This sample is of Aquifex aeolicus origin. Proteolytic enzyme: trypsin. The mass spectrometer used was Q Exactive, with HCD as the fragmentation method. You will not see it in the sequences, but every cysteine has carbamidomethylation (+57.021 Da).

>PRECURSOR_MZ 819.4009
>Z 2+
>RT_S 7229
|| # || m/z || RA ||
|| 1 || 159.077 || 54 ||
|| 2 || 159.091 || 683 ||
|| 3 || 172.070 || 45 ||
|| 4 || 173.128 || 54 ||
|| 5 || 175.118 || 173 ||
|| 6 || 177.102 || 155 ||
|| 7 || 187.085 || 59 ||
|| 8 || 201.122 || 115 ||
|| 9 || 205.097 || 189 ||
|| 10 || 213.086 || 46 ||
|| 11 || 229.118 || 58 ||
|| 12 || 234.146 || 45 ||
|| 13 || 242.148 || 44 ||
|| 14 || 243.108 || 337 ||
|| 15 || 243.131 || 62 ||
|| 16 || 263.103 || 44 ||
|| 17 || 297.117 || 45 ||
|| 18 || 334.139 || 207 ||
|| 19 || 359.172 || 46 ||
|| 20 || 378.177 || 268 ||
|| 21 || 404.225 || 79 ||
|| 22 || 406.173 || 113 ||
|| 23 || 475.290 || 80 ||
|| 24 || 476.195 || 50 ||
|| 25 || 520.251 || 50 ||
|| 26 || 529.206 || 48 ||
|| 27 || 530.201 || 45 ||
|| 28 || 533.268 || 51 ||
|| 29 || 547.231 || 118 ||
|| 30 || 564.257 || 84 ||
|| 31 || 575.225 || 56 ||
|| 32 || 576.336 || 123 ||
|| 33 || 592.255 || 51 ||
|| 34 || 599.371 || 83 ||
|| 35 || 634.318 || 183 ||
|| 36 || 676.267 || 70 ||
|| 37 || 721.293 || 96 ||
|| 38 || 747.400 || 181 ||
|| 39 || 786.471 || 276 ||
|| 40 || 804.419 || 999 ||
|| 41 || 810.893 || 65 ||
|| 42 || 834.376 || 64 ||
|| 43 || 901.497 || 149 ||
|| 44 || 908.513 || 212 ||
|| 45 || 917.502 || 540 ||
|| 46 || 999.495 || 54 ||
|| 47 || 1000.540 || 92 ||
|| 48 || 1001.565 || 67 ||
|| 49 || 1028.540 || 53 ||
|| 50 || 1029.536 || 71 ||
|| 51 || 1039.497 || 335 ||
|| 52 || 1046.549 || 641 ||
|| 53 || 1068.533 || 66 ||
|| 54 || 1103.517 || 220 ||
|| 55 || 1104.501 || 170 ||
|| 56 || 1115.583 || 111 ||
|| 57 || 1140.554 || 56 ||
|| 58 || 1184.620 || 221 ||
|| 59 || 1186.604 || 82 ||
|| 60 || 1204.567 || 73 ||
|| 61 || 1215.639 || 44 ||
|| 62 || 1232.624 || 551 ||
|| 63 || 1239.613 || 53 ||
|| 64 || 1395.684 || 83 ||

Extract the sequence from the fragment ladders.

Precursor record: m/z 819.4009 | charge 2+ | neutral mass 1636.787 Da.

y series from the C-terminal end, starting value H2O + H+ (19.018):
y1 175.118: +156.100 = R
y3 404.225: +229.107 = perhaps Q + T (order unknown)
y4 533.268: +129.043 = E
y5 634.318: +101.050 = T
y6 747.400: +113.082 = L/I
y7 804.419: +57.019 = G
y8 917.502: +113.083 = L/I
y9 1046.549: +129.047 = E
y10 1232.624: +186.075 = W
y11 1395.684: +163.060 = Y
MH+ - last y ion: 242.11 = perhaps E + L/I, or N + Q (order unknown)

b ladder, starting at 1.007 for a proton, read from the N-terminus:
b? 243.108: +242.101 = perhaps N + Q (order unknown)
b? 406.173: +163.065 = Y
b? 592.255: +186.082 = W
b? 721.293: +129.038 = E
b? 834.376: +113.083 = L/I

Partial sequence: <gap 242.101>YWELGLTE<gap 229.107>R. L is written for L/I.

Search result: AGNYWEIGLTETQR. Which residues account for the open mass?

AGN weighs 242.102, for the gap of 242.101.
TQ weighs 229.106, for the gap of 229.107.
Its calculated mass is 1636.785 Da, and the precursor gives 1636.787.

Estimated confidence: secure, 99%
Ion assignments: 804.419 is y7 | 159.091 is imm W | 1046.549 is y9 | 1232.624 is y10 | 917.502 is y8 | 243.108 is b3 | 378.177 is a4 | 634.318 is y5 | 747.400 is y6 | 175.118 is y1 | 406.173 is b4 | 721.293 is b6 | 564.257 is a5 | 1395.684 is y11 | 404.225 is y3 | 810.893 is precursor-NH3^2 | 834.376 is b7 | 243.131 is int. EI | 575.225 is b5-NH3 | 1028.540 is y9-H2O | 592.255 is b5 | 533.268 is y4 | 172.070 is int. GN